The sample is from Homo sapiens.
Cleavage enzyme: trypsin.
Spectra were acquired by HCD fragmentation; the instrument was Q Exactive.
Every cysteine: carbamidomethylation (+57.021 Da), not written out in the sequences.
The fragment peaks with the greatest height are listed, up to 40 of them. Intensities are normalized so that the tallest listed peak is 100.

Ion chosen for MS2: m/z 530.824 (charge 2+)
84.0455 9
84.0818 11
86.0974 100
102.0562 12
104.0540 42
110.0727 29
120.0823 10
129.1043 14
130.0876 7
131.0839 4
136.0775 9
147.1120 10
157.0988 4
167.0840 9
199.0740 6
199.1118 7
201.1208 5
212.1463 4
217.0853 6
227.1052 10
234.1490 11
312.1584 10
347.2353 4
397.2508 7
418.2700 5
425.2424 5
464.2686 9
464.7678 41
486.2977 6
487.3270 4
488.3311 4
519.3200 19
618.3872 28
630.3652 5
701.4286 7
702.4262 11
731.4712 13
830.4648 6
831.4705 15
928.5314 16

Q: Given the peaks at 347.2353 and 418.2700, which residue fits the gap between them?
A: Gap: 71.0347 | Match: alanine (A) | Residue mass: 71.0371

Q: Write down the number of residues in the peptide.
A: 10 residues long.

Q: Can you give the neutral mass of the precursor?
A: It is 1059.633 Da, since (m/z − 1.00728) × 2 gives that value.

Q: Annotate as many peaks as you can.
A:
mz,ion
147.11,y1 +K
234.15,y2 +S
347.24,y3 +I
418.27,y4 +A
519.32,y5 +T
618.39,y6 +V
731.47,y7 +L
217.09,b2 +ES
129.10,y1-H2O
130.09,y1-NH3
199.07,b2-H2O
312.16,b3-H2O
425.24,b4-H2O
102.06,a1
84.05,E-H2O immonium
84.08,K-NH3 immonium
86.10,L/I immonium

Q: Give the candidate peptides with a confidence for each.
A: ESLLVTAISK
Match probability: 0.99
Alternatives: n/a

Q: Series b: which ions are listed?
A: b2.

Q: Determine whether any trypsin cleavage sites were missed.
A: It has none.

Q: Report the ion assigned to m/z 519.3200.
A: For m/z 519.3200, the assignment is y5: the last 5 residues (TAISK), charge 1+.